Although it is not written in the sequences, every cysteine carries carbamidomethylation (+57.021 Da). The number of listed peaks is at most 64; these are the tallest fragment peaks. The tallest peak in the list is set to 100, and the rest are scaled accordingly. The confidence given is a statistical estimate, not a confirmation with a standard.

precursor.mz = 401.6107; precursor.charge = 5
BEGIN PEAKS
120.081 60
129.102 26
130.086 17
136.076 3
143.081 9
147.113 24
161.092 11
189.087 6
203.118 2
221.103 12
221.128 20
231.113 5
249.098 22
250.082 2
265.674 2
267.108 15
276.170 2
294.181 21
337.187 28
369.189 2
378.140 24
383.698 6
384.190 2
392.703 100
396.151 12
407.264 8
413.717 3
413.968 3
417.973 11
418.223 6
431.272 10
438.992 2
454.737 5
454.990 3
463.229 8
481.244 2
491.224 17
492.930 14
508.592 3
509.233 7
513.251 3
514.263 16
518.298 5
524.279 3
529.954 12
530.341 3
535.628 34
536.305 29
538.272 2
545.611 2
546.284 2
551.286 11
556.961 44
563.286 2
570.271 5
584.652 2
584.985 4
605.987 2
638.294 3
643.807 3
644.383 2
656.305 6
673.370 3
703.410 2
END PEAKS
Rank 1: STFPRDM[Oxidation]QRPQNVQRK
Chance of being right: 90%
Mods: oxidation on M7; Error: +2.6 ppm; Share of listed intensity explained: 29%; Bonds covered: 6 of 15; Source protein: 40S ribosomal protein S26 (LOC113503792, A0A7E5WLS0); Position in protein: 135-150; Taxon: Trichoplusia ni
Matched peaks:
120.081,immonium F
129.102,y1-H2O
130.086,y1-NH3
147.113,y1
161.092,a2
189.087,b2
265.674,y4(2+)
369.189,internal PRD
431.272,y3
530.341,y4
556.961,y13(3+)
605.987,y14(3+)
644.383,y5

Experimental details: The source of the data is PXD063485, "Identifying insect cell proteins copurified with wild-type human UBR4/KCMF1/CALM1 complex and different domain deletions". Biological source: Trichoplusia ni. Proteins were digested with trypsin. Spectra were acquired by HCD fragmentation; the instrument was Orbitrap Exploris 480.